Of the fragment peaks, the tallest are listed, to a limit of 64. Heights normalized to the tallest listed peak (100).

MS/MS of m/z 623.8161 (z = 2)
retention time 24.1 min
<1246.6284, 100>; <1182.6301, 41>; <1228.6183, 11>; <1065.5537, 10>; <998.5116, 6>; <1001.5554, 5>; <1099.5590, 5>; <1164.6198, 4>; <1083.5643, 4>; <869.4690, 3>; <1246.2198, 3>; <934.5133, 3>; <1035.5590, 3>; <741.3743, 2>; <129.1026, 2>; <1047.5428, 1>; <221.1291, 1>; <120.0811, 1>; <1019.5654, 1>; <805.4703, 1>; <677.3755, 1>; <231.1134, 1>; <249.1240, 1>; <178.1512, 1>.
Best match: FTEKQRM[Oxidation]KY, firm
Mods: oxidation on M7 | Formula: C55H87N15O16S | Theoretical neutral mass: 1245.6176 Da | Precursor mass error: +0.0 ppm | Share of listed intensity explained: 68% | Protein: Ankyrin repeat domain-containing protein 18A (ANKRD18A, Q8IVF6) | Protein's organism: Homo sapiens | Observed mass: 1245.618 Da
Assignments: precursor 1246.6284; b8 1065.5537; y7 998.5116; b8-CH4SO 1001.5554; y8 1099.5590; y6 869.4690; y7-CH4SO 934.5133; y8-CH4SO 1035.5590; y5 741.3743; b8-H2O 1047.5428; a2 221.1291; immonium F 120.0811; y6-CH4SO 805.4703; y5-CH4SO 677.3755; b2-H2O 231.1134; b2 249.1240

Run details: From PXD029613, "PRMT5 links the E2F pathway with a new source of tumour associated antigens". The sample was prepared from Homo sapiens. Sample details: strain: HCT116; material: colon cancer cells. The workflow contained no protease digestion step. Instrument used: Orbitrap Fusion Lumos.